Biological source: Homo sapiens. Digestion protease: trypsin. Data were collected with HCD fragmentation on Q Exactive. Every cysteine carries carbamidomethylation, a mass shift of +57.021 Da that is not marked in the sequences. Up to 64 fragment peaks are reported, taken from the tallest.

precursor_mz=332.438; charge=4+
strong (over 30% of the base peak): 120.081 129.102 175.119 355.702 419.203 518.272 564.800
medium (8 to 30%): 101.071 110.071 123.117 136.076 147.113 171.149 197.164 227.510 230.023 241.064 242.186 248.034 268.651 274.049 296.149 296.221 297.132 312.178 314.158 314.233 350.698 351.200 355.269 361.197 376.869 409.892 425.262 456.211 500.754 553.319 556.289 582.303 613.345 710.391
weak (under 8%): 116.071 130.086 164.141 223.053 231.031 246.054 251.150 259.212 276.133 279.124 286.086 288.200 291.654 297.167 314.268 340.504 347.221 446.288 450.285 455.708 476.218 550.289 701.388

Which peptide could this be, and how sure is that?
{"VVFRDPYRFK": "99%"}

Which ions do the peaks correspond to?
* 147.113 = y1
* 450.285 = y3
* 613.345 = y4
* 710.391 = y5
* 355.702 = y5++
* 564.800 = y8++
* 376.869 = y8+++
* 409.892 = y9+++
* 129.102 = y1-H2O
* 130.086 = y1-NH3
* 556.289 = y8-NH3++
* 582.303 = b9-NH3++
* 171.149 = a2
* 419.203 = FRD internal
* 518.272 = VFRD internal
* 120.081 = imm. F
* 136.076 = imm. Y

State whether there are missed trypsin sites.
The sequence shows 2: after R4 and R8.

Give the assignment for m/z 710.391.
The signal at m/z 710.391 is annotated y5: the last 5 residues (PYRFK), charge 1+.

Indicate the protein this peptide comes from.
Large ribosomal subunit protein uL2 (RPL8, P62917), residues 61 to 70.

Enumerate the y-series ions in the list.
y1, y3, y4, y5, y8 and y9.